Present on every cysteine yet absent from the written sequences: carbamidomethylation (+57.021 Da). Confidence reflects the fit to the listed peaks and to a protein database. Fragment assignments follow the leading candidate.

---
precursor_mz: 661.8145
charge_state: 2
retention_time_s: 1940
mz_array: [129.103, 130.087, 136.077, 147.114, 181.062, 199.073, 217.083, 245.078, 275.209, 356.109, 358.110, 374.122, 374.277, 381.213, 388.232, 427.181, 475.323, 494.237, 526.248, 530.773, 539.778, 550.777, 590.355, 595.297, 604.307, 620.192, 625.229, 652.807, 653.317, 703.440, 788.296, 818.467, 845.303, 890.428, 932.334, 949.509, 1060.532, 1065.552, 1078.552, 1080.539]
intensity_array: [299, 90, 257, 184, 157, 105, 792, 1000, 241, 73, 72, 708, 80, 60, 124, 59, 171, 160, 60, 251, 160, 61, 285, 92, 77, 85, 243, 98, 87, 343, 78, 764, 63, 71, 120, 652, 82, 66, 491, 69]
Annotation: y1+ 147.114, y2+ 275.209, y3+ 374.277, y4+ 475.323, y5+ 590.355, y6+ 703.440, y7+ 818.467, y8+ 949.509, y9+ 1078.552, y9++ 539.778, y10++ 604.307, b2+ 245.078, b3+ 374.122, b5+ 620.192, y1-H2O+ 129.103, y1-NH3+ 130.087, y9-H2O+ 1060.532, y9-H2O++ 530.773, y10-H2O++ 595.297, b3-H2O+ 356.109, a2+ 217.083, precursor-H2O++ 652.807
Sequence: DEEMDIDTVKK [very strong, 99%]
Formula: C54H91N13O23S
Calculated mass: 1321.6071 Da
Intensity explained: 79%
Order taken from the database: none

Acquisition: Source organism: Homo sapiens. Fragmentation method: HCD.